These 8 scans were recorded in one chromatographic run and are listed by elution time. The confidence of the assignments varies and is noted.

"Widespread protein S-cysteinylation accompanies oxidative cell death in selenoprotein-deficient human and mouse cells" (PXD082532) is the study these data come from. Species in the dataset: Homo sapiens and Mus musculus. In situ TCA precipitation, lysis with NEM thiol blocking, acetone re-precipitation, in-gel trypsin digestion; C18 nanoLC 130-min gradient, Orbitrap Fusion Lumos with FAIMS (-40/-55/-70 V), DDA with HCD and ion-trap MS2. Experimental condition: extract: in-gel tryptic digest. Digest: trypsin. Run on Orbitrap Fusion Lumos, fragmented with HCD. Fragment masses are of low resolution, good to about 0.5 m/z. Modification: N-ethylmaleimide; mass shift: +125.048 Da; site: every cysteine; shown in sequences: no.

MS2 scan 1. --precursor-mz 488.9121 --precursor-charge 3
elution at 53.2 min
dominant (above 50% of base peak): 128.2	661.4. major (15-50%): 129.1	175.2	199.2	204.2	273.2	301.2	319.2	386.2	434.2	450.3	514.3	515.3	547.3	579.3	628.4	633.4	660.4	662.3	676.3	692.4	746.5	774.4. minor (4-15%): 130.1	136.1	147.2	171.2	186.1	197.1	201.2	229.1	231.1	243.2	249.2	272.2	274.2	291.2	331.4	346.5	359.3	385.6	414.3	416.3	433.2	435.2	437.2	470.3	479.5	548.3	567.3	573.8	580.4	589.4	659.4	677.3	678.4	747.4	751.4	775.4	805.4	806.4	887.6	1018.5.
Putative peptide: [+42.0106]-LYKDDQLLDDGK
Confidence: 60%
Explained peaks: y1 = 147.2, y2 = 204.2, y4 = 434.2, y5 = 547.3, y6 = 660.4, y9 = 1018.5, b6 = 805.4, y2-H2O = 186.1, y4-H2O = 416.3, b5-H2O = 659.4, a1 = 128.2, a2 = 291.2, b2-H2O or y3-H2O = 301.2, y3 or b2 = 319.2, y10^2+ or b9^2+ = 573.8, imm. Y = 136.1, y4 iso1 = 435.2, y5 iso1 = 548.3

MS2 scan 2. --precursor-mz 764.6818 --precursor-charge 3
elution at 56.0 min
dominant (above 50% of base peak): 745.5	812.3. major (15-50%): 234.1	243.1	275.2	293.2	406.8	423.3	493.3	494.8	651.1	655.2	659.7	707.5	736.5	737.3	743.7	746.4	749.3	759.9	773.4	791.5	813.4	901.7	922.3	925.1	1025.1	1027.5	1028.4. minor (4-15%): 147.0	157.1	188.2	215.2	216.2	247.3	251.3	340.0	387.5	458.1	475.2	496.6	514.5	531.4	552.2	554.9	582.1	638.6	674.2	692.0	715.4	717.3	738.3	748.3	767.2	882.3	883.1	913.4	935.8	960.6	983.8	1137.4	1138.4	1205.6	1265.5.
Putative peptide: [+42.0106]-LHISPSNMTNQNTPEYM[+15.9949]EK
Confidence: 75%
Explained peaks: y1 = 147.0, y3 = 423.3, y5 = 715.4, y6 = 812.3, y6^2+ = 406.8, y7 = 913.4, y8 = 1027.5, y8^2+ = 514.5, b2 = 293.2, b4 = 493.3, b4^2+ = 247.3, b7 = 791.5, b8 = 922.3, b11 = 1265.5, b16^2+ = 935.8, b2-H2O = 275.2, b4-H2O = 475.2, b7-H2O = 773.4, y6 iso1 = 813.4, y8 iso1 = 1028.4

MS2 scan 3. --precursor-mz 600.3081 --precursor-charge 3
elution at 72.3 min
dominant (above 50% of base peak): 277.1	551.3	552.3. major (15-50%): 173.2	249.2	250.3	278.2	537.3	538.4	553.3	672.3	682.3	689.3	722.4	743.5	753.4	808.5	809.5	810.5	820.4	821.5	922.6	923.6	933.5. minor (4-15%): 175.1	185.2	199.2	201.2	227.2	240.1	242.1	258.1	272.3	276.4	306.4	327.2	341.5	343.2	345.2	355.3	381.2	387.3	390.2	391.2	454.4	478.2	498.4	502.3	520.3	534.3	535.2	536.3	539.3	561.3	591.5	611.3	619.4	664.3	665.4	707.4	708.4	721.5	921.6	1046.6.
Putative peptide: [+42.0106]-LAQQQAALLMQQEER
Confidence: 85%
Chemical formula: C75H127N23O26S; Bond coverage: 10 of 14
Explained peaks: y1 = 175.1, y4 = 561.3, y5 = 689.3, y5^2+ = 345.2, y6 = 820.4, y7 = 933.5, y8 = 1046.6, b2 = 227.2, b3 = 355.3, b5 = 611.3, b6 = 682.3, b7 = 753.4, y5-NH3 = 672.3, b6-H2O = 664.3, a2 = 199.2, a3 = 327.2, y6 iso1 = 821.5

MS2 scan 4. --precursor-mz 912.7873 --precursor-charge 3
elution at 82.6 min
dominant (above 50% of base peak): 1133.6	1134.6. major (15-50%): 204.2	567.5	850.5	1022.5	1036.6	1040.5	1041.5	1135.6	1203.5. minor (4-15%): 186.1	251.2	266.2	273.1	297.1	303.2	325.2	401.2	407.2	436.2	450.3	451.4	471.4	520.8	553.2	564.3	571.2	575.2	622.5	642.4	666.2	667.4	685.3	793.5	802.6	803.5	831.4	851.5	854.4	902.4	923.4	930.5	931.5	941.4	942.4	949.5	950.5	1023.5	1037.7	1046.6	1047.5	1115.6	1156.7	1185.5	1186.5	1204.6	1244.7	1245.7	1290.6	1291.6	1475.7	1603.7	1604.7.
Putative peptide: [+42.0106]-KYGGPPPDSVYSGQQPSVGTEIFVGK
Confidence: 70%
Explained peaks: y2 = 204.2, y3 = 303.2, y4 = 450.3, y7 = 793.5, y8 = 850.5, y9 = 949.5, y10 = 1036.6, y11 = 1133.6, y11^2+ = 567.5, y18^2+ = 942.4, b5^2+ = 273.1, b6 = 642.4, b8 = 854.4, b9 = 941.4, b9^2+ = 471.4, b10 = 1040.5, b10^2+ = 520.8, b11 = 1203.5, b12 = 1290.6, b14 = 1475.7, b15 = 1603.7, b15^2+ = 802.6, y2-H2O = 186.1, y11-H2O = 1115.6, y12-NH3 = 1244.7, b9-H2O = 923.4, b10-H2O = 1022.5, b11-H2O = 1185.5, y8 iso1 = 851.5, y9 iso1 = 950.5, y10 iso1 = 1037.7, b10 iso1 = 1041.5, y11 iso1 = 1134.6, b11 iso1 = 1204.6, y12-NH3 iso1 = 1245.7, b12 iso1 = 1291.6, b15 iso1 = 1604.7

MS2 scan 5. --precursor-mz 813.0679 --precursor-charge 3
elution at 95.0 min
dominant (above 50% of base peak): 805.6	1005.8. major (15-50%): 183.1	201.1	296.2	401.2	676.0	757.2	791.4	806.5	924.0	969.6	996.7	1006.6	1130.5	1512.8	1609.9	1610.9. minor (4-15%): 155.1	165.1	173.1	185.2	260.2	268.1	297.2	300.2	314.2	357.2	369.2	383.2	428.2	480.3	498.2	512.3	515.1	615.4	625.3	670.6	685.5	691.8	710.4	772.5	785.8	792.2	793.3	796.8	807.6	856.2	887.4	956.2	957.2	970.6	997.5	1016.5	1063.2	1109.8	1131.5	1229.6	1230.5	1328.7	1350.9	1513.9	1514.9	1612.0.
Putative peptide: [+42.0106]-ASLNPSDTPPSVVNEDFLHDLK
Confidence: 85%
Chemical formula: C107H165N27O38; Bond coverage: 15 of 21; Taxon: Homo sapiens
Explained peaks: y2 = 260.2, y4 = 512.3, y5 = 625.3, y6 = 772.5, y7 = 887.4, y8 = 1016.5, y9 = 1130.5, y10 = 1229.6, y10^2+ = 615.4, y11 = 1328.7, y13 = 1512.8, y13^2+ = 757.2, y14 = 1609.9, y14^2+ = 805.6, y15^2+ = 856.2, y18^2+ = 1005.8, b2 = 201.1, b3 = 314.2, b4 = 428.2, y3-H2O = 357.2, y18-H2O^2+ = 996.7, b2-H2O = 183.1, b3-H2O = 296.2, b7-NH3 = 710.4, a2 = 173.1, y9 iso1 = 1131.5, y13 iso1 = 1513.9, y14 iso1 = 1610.9

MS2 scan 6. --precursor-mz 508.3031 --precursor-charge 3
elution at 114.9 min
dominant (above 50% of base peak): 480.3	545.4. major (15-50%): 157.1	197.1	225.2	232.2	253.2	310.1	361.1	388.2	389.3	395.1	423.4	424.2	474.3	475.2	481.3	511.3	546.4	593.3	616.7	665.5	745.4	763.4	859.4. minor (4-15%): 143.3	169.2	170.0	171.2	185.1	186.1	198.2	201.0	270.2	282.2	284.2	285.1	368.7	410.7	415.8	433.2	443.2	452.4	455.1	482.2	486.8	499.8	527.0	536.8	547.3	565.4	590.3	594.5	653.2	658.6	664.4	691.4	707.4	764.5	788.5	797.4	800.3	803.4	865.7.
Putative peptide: [+26.0157]-LGLLGLANSLAIEGR
Confidence: 90%
Bond coverage: 12 of 14; Taxon: Homo sapiens
Explained peaks: y2 = 232.2, y3 = 361.1, y4 = 474.3, y5 = 545.4, y7 = 745.4, y8 = 859.4, b2 = 197.1, b3 = 310.1, b4 = 423.4, b5 = 480.3, b6 = 593.3, b7 = 664.4, b9 = 865.7, b9^2+ = 433.2, y1-H2O = 157.1, a2 = 169.2, a3 = 282.2, b5 iso1 = 481.3, y5 iso1 = 546.4

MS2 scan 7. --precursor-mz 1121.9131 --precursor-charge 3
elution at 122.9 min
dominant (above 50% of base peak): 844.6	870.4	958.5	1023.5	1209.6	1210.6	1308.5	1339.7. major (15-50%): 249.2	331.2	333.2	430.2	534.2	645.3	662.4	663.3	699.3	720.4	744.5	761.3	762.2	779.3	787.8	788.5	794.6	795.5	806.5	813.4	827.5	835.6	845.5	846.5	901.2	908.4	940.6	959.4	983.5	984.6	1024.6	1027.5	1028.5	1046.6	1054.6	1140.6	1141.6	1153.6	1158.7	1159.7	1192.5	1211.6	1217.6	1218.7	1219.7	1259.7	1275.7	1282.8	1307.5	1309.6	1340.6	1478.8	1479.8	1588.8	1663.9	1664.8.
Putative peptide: KQDATSTIISITNN[+0.9840]VIGQGLVWDFVQSNWK
Confidence: 50%
Could also be: KQDATSTIISITN[+0.9840]NVIGQGLVWDFVQSNWK (35%)
These differ only in where the modification sits.
Taxon: Homo sapiens
Explained peaks, assuming the first: y2 = 333.2, y4 = 534.2, y5 = 662.4, y6 = 761.3, y7 = 908.4, y8 = 1023.5, y9 = 1209.6, y10 = 1308.5, y12 = 1478.8, y14 = 1663.9, b9 = 958.5, b11 = 1158.7, b12 = 1259.7, b15^2+ = 794.6, y3-NH3 = 430.2, y5-NH3 = 645.3, y9-NH3 = 1192.5, y13-H2O = 1588.8, b8-H2O = 827.5, b9-H2O = 940.6, b10-H2O = 1027.5, b11-H2O = 1140.6, b23-H2O^2+ = 1219.7, y5 iso1 = 663.3, b9 iso1 = 959.4, y8 iso1 = 1024.6, b11 iso1 = 1159.7, y9 iso1 = 1210.6, y10 iso1 = 1309.6, y12 iso1 = 1479.8, y14 iso1 = 1664.8

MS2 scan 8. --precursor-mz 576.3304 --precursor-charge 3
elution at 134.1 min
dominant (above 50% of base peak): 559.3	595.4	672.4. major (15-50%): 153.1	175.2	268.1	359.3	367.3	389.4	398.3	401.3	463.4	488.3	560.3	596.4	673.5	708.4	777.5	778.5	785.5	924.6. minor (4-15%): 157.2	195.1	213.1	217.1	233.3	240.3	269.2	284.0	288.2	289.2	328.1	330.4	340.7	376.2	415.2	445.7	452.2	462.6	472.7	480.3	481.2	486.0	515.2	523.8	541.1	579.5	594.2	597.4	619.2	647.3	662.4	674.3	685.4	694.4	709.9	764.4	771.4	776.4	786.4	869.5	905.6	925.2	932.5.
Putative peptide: [+26.0157]-IQVIDISM[+15.9949]ILAEAIR
Confidence: 90%
Bond coverage: 13 of 14
Explained peaks: y1 = 175.2, y2 = 288.2, y3 = 359.3, y4 = 488.3, y5 = 559.3, y6 = 672.4, y7 = 785.5, y8 = 932.5, b2 = 268.1, b3 = 367.3, b4 = 480.3, b5 = 595.4, b6 = 708.4, b7^2+ = 398.3, b12^2+ = 685.4, y1-H2O = 157.2, b7-H2O^2+ = 389.4, a2 = 240.3, y5 iso1 = 560.3, b5 iso1 = 596.4, y6 iso1 = 673.5, y7 iso1 = 786.4